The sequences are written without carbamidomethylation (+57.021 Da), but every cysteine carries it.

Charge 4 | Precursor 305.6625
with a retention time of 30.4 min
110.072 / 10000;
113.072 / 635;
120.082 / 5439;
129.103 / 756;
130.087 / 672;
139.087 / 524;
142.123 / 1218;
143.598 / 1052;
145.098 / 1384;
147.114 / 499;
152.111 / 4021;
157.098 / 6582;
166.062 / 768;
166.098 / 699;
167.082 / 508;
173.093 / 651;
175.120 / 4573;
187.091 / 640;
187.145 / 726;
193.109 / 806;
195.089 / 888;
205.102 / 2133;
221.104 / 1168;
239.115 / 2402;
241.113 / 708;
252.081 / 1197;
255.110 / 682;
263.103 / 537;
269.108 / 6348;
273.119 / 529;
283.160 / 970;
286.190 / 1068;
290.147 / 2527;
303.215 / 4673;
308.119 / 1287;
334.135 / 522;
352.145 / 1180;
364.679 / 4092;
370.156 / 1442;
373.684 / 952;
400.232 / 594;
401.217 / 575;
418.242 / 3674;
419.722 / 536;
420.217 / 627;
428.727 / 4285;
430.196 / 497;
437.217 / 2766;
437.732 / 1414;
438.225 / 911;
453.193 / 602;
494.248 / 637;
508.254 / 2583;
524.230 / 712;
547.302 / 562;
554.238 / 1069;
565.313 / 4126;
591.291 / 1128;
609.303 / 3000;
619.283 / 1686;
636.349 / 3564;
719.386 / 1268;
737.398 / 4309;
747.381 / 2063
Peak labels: y1 = 147.114, y2 = 303.215, y2++ = 152.111, y3 = 418.242, y4 = 565.313, y4++ = 283.160, y5 = 636.349, y6 = 737.398, y7++ = 437.732, y1-H2O = 129.103, y1-NH3 = 130.087, y2-NH3 = 286.190, y2-NH3++ = 143.598, y3-H2O = 400.232, y3-NH3 = 401.217, y4-H2O = 547.302, y6-H2O = 719.386, y7-H2O++ = 428.727, y8-H2O++ = 494.248, a2 = 187.145, int TA-CO = 145.098, int TA = 173.093, int HT-H2O = 221.104, int HT = 239.115, int MH-CO = 241.113, int FD = 263.103, int MH = 269.108, int TMH-H2O = 352.145, int TMH = 370.156, imm H = 110.072, imm F = 120.082
Matches: {"LTMHTAFDRK": "high"}
Elemental formula: C53H86N16O15S; Monoisotopic mass: 1218.6179 Da; Intensity explained: 59%; Backbone bonds with an ion: 7 of 9; Taxon: Homo sapiens; Precursor neutral mass: 1218.621 Da; Stretches of unproven order: L1-M3

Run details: Biological source: Homo sapiens. Cleavage enzyme: trypsin. Spectra were acquired by HCD fragmentation.